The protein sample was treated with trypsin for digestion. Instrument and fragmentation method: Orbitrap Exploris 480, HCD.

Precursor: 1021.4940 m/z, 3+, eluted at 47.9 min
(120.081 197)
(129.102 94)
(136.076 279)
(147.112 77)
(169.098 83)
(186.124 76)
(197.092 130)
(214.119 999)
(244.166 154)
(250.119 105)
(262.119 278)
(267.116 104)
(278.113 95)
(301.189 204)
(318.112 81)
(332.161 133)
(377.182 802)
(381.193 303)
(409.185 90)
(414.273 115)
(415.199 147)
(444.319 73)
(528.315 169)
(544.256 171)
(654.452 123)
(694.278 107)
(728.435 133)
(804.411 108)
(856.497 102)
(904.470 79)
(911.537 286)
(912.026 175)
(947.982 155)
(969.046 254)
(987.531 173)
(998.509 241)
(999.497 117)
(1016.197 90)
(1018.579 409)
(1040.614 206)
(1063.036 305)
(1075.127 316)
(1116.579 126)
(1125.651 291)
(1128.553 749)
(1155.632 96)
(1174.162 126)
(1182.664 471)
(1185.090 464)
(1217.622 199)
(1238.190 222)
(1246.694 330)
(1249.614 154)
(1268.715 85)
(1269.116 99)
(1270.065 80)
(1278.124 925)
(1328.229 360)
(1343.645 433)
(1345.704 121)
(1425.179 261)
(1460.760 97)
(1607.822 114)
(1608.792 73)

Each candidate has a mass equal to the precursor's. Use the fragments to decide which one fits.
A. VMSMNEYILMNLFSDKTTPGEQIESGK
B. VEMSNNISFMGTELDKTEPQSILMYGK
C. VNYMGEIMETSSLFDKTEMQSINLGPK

The answer is C. The counts of b and y ions that match are 1 for A, 1 for B and 26 for C.

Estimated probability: 99%
Fragment matches:
  214.119 b2
  1278.124 y23 2+
  377.182 b3
  1128.553 y20 2+
  1185.090 y21 2+
  1343.645 y24 2+
  1063.036 y19 2+
  136.076 imm. Y
  1425.179 y25 2+
  998.509 y18 2+
  301.189 y3
  1217.622 y11
  120.081 imm. F
  987.531 y9
  528.315 y5
  947.982 y17 2+
  1249.614 y22 2+
  244.166 y2
  728.435 y7
  197.092 b2-NH3
  1116.579 y10
  1345.704 y12
  414.273 y4
  1607.822 y14
  804.411 y14 2+
  250.119 NY-CO internal
  856.497 y8
  1269.116 y23-H2O 2+
  1460.760 y13
  278.113 NY internal
  129.102 y1-H2O
  318.112 MGE internal
  904.470 y16 2+
  147.112 y1
  186.124 a2
Probably co-isolated: FGGFYQNTIVDGNRLLLDGQSNPLALLK (3+), giving b3 262.119, b4 409.185, y4 444.319, y6 654.452, y10 1040.614, y11 1155.632, y12 1268.715